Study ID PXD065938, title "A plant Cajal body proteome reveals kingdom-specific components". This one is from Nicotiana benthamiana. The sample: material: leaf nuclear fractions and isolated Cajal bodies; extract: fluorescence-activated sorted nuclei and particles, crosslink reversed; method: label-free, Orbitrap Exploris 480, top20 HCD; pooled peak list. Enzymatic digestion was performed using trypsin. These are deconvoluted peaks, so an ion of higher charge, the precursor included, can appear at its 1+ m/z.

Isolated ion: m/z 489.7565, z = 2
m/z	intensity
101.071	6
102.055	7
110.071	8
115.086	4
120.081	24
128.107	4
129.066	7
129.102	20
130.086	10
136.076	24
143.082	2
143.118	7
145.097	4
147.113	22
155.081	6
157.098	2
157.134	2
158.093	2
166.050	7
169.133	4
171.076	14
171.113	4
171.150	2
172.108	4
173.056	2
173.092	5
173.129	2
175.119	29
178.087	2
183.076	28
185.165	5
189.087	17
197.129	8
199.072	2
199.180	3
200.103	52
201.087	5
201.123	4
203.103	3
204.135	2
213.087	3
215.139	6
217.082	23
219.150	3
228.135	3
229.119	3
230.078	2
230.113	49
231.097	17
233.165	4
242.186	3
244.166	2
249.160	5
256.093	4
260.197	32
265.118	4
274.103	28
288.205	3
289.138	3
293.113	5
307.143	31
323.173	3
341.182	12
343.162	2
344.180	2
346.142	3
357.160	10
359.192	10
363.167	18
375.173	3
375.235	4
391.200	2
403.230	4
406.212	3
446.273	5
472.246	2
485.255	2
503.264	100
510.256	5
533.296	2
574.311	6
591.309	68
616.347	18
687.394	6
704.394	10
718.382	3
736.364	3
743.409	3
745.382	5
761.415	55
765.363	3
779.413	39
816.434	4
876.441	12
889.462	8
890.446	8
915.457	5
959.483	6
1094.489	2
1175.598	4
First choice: AQYIPVC[Carbamidomethyl]K, probability 0.99
Calculated mass: 977.5004 Da
Intensity explained: 38%
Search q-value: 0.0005
Measured neutral mass: 977.498 Da
What each peak is: 101.071 = Q immonium, 129.102 = y1-H2O, 130.086 = y1-NH3, 136.076 = Y immonium, 147.113 = y1, 172.108 = a2, 183.076 = b2-NH3, 200.103 = b2, 307.143 = y2, 346.142 = b3-NH3, 357.160 = internal PVC[Carbamidomethyl], 363.167 = b3, 406.212 = y3, 485.255 = y4-H2O, 503.264 = y4, 616.347 = y5, 779.413 = y6, 890.446 = y7-NH3